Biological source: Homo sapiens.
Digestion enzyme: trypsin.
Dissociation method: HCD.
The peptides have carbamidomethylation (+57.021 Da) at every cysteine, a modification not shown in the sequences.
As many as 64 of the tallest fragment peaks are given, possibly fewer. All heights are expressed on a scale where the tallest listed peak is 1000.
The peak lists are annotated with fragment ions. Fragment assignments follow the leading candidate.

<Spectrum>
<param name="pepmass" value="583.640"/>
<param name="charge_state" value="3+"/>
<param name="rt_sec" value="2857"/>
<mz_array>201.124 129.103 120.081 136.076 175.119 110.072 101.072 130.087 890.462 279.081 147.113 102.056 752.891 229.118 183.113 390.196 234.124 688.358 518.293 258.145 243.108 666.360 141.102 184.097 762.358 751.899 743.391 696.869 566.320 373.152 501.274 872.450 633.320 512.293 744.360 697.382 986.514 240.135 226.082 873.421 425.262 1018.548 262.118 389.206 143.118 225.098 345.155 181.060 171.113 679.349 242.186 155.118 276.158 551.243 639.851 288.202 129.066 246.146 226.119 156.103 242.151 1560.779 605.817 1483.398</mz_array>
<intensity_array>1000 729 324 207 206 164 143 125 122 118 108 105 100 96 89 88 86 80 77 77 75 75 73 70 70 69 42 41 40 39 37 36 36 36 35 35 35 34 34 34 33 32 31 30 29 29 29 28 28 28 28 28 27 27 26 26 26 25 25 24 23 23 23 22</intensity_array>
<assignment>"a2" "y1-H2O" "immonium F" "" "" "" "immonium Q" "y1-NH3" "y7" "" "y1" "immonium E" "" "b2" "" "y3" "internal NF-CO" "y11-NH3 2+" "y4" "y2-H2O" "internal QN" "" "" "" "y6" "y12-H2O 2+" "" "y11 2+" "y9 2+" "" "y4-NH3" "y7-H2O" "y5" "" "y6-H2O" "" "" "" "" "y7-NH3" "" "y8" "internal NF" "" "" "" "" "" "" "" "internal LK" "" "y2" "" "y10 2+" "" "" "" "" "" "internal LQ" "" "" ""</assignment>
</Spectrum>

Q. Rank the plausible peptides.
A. DLQNFLKKEN(deam)KNEK (prob. 90%)